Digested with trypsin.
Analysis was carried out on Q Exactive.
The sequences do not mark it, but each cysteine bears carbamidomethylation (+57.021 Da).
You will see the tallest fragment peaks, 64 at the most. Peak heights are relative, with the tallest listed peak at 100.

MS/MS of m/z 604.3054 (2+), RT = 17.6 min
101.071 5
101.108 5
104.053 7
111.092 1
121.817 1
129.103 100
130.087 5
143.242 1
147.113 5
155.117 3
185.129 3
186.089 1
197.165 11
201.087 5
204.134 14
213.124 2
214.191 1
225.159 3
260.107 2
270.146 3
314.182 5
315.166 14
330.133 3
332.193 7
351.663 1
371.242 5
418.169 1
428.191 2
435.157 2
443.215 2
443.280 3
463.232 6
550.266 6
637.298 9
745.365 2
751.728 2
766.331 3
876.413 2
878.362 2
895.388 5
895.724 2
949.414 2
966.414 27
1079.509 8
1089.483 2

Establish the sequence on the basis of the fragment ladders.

The precursor sits at m/z 604.3054 with charge 2+, so the neutral mass is 1206.596 Da.

y series, read from the C-terminus, beginning at water plus a proton (19.018):
y1 147.113: +128.095 = K
y2 204.134: +57.021 = G
y3 332.193: +128.059 = Q
y4 463.232: +131.039 = M
y5 550.266: +87.034 = S
y6 637.298: +87.032 = S
y7 766.331: +129.033 = E
y8 895.388: +129.057 = E
y9 966.414: +71.026 = A
y10 1079.509: +113.095 = L/I
What remains between the final y ion and the whole peptide (MH+)? 128.09 = K

Starting from a proton (1.007), the b series reads from the N-terminus:
b? 745.365: +744.358 = an unresolved gap
b? 876.413: +131.048 = M
From: last b ion; to: whole peptide (MH+ - H2O); difference: 313.18 = an unresolved gap

With a calculated mass of 1206.591 Da, KLAEESSMQGK is the matched peptide. Note that the steps do not separate L from I.

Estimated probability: 99%
Matched peaks: 147.113 y1 +K, 204.134 y2 +G, 332.193 y3 +Q, 463.232 y4 +M, 550.266 y5 +S, 637.298 y6 +S, 766.331 y7 +E, 895.388 y8 +E, 966.414 y9 +A, 1079.509 y10 +L, 745.365 b7, 876.413 b8 +M, 129.103 y1-H2O, 130.087 y1-NH3, 314.182 y3-H2O, 315.166 y3-NH3, 878.362 y8-NH3, 225.159 b2-NH3, 101.108 a1, 214.191 a2, 185.129 int(LA), 186.089 int(QG), 201.087 int(AE), 260.107 int(MQ), 435.157 int(ESSM), 443.215 int(LAEE), 101.071 Q immonium, 104.053 M immonium